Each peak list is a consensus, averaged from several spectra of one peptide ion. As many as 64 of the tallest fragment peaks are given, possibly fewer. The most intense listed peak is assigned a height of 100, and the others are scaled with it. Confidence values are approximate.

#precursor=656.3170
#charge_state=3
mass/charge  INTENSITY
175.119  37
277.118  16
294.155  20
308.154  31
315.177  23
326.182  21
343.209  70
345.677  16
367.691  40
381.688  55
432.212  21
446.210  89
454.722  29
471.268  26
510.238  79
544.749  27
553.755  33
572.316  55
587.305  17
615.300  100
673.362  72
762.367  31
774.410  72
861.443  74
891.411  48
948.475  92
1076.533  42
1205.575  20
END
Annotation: 175.119 is y1; 277.118 is internal FE; 308.154 is b5^2; 315.177 is b3; 326.182 is y3-NH3; 343.209 is y3; 381.688 is b6^2; 432.212 is internal TTTQ; 446.210 is b7^2; 471.268 is y4; 510.238 is b8^2; 544.749 is b9-H2O^2; 553.755 is b9^2; 572.316 is y5; 587.305 is a5; 615.300 is b5; 673.362 is y6; 762.367 is b6; 774.410 is y7; 861.443 is y8; 891.411 is b7; 948.475 is y9; 1076.533 is y10; 1205.575 is y11
First choice: TGRYHFEQSSTTTQPAR [confident, 99%]
Modified residues: none
Calculated mass: 1965.9293 Da
Cleavages seen: 12 of 16
Order not shown by the fragments: T1-R3, Y4-H5, P15-A16

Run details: The sample is from Escherichia coli. Note that fragmentation was by HCD.